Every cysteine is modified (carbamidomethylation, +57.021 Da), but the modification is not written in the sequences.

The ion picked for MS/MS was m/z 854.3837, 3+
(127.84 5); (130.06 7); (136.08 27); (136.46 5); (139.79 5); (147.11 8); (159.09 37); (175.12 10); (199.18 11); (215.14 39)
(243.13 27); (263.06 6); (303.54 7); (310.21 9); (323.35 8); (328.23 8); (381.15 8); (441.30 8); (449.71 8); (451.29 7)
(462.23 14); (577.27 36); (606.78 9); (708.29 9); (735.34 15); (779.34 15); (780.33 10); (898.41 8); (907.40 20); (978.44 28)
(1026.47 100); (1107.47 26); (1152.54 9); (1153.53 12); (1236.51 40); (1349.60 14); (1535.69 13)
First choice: HAGDPVSAYQWLEEAQAMDTADR, probability 0.99
PTMs: none; Theoretical neutral mass: 2560.1289 Da; Explained intensity: 80%; Cleavages seen: 14 of 22; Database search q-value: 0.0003; Observed mass: 2560.129 Da
Peaks accounted for:
b10	1026.47
y11	1236.51
int(LE-CO)	215.14
imm(W)	159.09
b6	577.27
y9	978.44
int(LE)	243.13
imm(Y)	136.08
y10	1107.47
y8	907.40
y7	779.34
b8	735.34
y4	462.23
y12	1349.60
y13	1535.69
y1	175.12
y6	708.29
b11^2	606.78
b4	381.15
b9	898.41
b9^2	449.71

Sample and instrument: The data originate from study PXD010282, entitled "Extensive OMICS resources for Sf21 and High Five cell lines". The study's record names Spodoptera frugiperda and Trichoplusia ni. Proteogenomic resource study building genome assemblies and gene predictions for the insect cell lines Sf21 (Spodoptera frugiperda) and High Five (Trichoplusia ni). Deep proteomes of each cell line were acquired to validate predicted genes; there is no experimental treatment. Sample conditions: strain: High Five; material: cells; extract: tryptic peptides, high pH reversed-phase prefractionated; method: MaxQuant Andromeda peak list, HCD FTMS. Enzymatic digestion was performed using trypsin. The peak lists were processed by MaxQuant, which moves fragments of known charge to their 1+ m/z.